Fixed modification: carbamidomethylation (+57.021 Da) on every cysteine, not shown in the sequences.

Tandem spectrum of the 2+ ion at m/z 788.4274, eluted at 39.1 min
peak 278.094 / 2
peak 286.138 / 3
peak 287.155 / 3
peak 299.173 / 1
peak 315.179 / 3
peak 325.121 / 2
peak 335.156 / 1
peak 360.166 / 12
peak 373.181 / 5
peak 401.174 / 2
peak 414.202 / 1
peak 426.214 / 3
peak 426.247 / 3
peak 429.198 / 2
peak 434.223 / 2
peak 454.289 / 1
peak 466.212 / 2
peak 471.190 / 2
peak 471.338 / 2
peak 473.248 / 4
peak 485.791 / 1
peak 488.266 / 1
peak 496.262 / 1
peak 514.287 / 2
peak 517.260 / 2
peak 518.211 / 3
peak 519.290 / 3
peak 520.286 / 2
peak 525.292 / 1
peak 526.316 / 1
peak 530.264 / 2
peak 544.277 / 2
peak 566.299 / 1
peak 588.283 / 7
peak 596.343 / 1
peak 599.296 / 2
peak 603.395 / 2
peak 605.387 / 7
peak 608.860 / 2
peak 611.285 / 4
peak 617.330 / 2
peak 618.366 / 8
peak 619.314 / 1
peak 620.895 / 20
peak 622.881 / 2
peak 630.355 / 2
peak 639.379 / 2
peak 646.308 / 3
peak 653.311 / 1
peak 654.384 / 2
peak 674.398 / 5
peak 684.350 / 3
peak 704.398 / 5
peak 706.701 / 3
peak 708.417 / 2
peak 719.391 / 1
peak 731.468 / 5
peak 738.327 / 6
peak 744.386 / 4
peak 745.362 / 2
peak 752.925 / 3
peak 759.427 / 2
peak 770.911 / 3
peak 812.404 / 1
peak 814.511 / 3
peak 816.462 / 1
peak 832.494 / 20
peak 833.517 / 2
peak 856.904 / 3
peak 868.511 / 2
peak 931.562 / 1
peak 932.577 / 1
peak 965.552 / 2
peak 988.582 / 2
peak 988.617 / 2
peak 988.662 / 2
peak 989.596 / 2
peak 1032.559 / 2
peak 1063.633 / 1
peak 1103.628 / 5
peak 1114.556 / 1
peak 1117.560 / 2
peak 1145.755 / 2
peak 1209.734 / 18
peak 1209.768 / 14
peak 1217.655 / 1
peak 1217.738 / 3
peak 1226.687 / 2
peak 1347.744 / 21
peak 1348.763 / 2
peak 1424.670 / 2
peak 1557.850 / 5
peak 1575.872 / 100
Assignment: VEMLDGVTIVRSEK
Estimated confidence: 0.99
Modifications: none
Chemical formula: C67H118N18O23S
Monoisotopic mass: 1574.8338 Da
Bond coverage: 8 of 13
Fragment matches: y(4) 519.290, y(5) 618.366, y(7) 832.494, y(8) 931.562, y(9) 988.582, y(10) 1103.628, y(11)^2 608.860, y(12) 1347.744, b(3) 360.166, b(4) 473.248, b(5) 588.283, y(9)-H2O^2 485.791

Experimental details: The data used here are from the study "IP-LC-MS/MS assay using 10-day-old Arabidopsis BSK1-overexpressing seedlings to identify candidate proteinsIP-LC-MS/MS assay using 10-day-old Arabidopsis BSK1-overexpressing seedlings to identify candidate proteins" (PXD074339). Organism(s): Arabidopsis thaliana. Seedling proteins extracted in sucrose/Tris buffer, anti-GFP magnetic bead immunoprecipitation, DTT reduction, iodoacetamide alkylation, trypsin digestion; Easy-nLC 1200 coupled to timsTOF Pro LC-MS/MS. Recorded for this sample: material: seedlings; time: 10 days; extract: anti-GFP immunoprecipitation. The peptides result from digestion with trypsin. The measurements used timsTOF Pro as the mass spectrometer and CID for fragmentation.